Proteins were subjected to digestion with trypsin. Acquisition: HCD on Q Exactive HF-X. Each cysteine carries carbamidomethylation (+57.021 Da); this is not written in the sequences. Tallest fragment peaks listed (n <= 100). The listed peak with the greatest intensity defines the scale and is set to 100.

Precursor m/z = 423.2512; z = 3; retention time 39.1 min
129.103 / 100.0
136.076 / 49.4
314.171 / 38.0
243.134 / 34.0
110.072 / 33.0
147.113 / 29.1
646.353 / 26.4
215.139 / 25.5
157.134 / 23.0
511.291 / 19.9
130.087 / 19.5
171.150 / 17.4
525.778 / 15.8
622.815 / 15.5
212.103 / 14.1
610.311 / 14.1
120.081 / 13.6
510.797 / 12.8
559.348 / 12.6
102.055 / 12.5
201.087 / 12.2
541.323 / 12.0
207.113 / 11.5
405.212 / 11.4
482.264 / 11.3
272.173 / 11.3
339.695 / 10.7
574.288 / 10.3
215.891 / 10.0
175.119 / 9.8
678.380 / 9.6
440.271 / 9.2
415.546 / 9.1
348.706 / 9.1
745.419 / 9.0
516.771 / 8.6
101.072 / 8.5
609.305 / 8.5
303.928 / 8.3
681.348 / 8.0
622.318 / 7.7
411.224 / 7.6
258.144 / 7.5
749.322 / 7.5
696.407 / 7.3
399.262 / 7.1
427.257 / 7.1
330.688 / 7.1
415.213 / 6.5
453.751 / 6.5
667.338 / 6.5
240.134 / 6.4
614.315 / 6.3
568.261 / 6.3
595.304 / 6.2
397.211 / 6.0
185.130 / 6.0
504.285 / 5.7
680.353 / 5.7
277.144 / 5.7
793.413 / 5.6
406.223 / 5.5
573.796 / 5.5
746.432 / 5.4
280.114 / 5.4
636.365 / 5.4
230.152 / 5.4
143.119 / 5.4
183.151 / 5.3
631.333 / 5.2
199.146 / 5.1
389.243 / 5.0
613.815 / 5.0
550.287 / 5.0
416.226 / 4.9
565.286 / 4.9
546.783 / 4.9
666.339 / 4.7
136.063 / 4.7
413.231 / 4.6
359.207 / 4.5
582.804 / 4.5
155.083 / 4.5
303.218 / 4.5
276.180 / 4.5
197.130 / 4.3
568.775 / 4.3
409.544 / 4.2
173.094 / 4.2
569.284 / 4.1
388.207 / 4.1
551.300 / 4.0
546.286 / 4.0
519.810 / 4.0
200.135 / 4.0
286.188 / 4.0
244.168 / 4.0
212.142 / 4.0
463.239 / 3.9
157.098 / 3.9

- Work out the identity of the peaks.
  147.113 y1, 389.243 y3, 559.348 y5, 696.407 y6, 348.706 y6 2+, 519.810 y9 2+, 230.152 b2, 129.103 y1-H2O, 130.087 y1-NH3, 258.144 y2-H2O, 339.695 y6-H2O 2+, 510.797 y9-H2O 2+, 511.291 y9-NH3 2+, 212.142 b2-H2O, 101.072 immonium Q, 102.055 immonium E, 110.072 immonium H

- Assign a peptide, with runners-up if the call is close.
  TKQTIHGILEK 99%

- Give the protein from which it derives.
  Fructose-2,6-bisphosphatase TIGAR (Tigar, Q8BZA9), residues 62 to 72.

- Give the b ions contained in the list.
  b2.

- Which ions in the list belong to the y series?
  y1, y3, y5, y6 and y9.